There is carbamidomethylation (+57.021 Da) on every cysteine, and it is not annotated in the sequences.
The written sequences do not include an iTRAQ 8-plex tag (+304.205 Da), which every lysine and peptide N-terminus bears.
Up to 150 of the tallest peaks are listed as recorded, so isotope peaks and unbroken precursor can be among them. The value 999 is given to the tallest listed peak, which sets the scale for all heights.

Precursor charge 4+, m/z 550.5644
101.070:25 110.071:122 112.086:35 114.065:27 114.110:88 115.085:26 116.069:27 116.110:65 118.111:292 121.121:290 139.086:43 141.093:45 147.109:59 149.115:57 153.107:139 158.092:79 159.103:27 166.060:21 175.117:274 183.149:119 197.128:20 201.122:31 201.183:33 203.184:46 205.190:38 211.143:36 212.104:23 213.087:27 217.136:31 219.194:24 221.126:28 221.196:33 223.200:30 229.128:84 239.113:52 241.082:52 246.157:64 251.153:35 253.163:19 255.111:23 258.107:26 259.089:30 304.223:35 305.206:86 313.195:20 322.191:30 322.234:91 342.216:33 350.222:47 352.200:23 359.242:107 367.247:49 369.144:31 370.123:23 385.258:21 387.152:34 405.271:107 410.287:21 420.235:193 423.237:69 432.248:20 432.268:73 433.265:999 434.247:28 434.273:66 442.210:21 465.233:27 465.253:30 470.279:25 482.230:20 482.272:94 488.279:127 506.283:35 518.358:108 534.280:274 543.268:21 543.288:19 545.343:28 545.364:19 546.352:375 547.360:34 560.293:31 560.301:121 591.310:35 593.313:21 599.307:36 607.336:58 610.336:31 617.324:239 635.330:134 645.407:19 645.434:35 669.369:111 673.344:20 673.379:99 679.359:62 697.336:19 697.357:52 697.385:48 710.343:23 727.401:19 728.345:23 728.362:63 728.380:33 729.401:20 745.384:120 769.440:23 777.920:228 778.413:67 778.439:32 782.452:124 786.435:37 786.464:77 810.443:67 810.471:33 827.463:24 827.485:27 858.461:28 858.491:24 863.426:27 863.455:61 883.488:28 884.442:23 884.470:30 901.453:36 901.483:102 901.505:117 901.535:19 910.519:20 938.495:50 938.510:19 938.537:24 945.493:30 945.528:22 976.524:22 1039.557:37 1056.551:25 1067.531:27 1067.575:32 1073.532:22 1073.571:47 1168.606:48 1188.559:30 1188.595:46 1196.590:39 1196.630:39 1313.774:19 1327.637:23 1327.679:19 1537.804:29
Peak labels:
175.12: y1
246.16: y2
359.24: y3
488.28: y4
617.32: y5
745.38: y6
858.46: y7
945.49: y8
1073.57: y9
1188.60: y10
729.40: y12(2+)
777.92: y13(2+)
827.46: y14(2+)
433.27: b1
546.35: b2
645.43: b3
158.09: y1-17
229.13: y2-17
342.22: y3-17
470.28: y4-18
599.31: y5-18
728.36: y6-17
1056.55: y9-17
1327.68: y11-17
1537.80: y13-17
405.27: a1
518.36: a2
183.15: internal PI-28
197.13: internal VP
201.12: internal SL
211.14: internal PI
258.11: internal QE
367.25: internal PIR
387.15: internal QEE
482.27: internal PIRD
101.07: immonium Q
112.09: immonium R-17
114.11: tag reporter
116.11: tag reporter
118.11: tag reporter
121.12: tag reporter
434.27: b1 M+1
547.36: b2 M+1
Possible identities:
#1 QLVPIRDQSLQEELAR (almost certain, 99%)
Modifications: only the fixed ones | Elemental formula: C88[13C]7H163N28[15N]O30 | Monoisotopic mass: 2198.2326 Da | Mass error: -1.9 ppm | Share of listed intensity explained: 49% | Cleavages seen: 14 of 15 | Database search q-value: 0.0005 | From protein: Actinin alpha 2 (ACTN2, A0ABI7XGL5) | Position in protein: 616-631 | Stretches of unproven order: I5-R6

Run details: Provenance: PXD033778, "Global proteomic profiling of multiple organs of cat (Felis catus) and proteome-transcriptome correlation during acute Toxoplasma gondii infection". Taxon: Felis catus. Recorded for this sample: time: 7 days post-infection. The protease here was trypsin. Instrument | TripleTOF 5600.